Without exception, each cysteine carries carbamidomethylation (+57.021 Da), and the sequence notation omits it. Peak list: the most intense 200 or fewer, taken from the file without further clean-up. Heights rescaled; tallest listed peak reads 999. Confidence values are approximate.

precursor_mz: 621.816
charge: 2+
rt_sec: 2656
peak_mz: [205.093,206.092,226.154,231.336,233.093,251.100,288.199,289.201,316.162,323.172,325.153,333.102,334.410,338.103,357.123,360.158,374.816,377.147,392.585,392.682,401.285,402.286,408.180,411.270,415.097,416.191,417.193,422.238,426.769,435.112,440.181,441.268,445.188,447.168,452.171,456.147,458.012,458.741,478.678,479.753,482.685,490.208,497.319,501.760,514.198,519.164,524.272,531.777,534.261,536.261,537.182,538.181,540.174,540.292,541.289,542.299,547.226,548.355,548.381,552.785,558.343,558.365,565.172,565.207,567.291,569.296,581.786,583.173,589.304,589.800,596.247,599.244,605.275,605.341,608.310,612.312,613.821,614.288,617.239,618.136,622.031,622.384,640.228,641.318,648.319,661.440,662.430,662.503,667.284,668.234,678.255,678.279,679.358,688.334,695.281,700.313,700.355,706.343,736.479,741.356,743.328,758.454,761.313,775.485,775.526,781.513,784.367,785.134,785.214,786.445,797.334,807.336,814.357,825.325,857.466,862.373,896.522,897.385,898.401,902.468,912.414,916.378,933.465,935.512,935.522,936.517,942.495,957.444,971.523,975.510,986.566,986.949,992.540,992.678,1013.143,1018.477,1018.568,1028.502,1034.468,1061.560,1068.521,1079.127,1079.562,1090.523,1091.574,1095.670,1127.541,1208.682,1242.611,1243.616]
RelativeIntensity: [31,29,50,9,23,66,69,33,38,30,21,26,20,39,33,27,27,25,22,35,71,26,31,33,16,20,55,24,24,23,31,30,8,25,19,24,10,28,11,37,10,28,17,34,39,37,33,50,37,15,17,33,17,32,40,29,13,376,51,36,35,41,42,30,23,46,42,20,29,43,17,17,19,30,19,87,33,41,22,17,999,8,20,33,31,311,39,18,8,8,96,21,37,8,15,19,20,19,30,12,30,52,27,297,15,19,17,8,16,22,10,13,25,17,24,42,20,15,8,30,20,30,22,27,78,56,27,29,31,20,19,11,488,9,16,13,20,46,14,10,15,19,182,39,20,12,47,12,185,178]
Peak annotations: [(288.199, "y2 +LR"), (401.285, "y3 +L"), (548.355, "y4 +F"), (661.440, "y5 +L"), (775.485, "y6 +N"), (935.512, "y7 +C"), (992.540, "y8 +G"), (1079.562, "y9 +S"), (540.292, "y9++"), (251.100, "b2 +YS"), (695.281, "b6"), (1068.521, "b9 +FLL"), (758.454, "y6-NH3"), (975.510, "y8-NH3"), (1061.560, "y9-H2O"), (531.777, "y9-NH3++"), (233.093, "b2-H2O"), (565.172, "b5-NH3"), (678.255, "b6-NH3"), (825.325, "b7-NH3"), (667.284, "a6"), (445.188, "GCNL internal"), (402.286, "y3 isotope")]
Peptide call: YSGCNLFLLR
Confidence: confident, 99%
Elemental formula: C56H87N15O15S
Calculated mass: 1241.6227 Da
Explained intensity: 33%
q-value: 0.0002
Taxon: Caulobacter vibrioides
Precursor neutral mass: 1241.617 Da

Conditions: The sample analysed here came from Caulobacter vibrioides NA1000. Recorded for this sample: strain: NA1000; medium: PYE. Protein digestion was performed with trypsin. Instrument used: timsTOF Pro.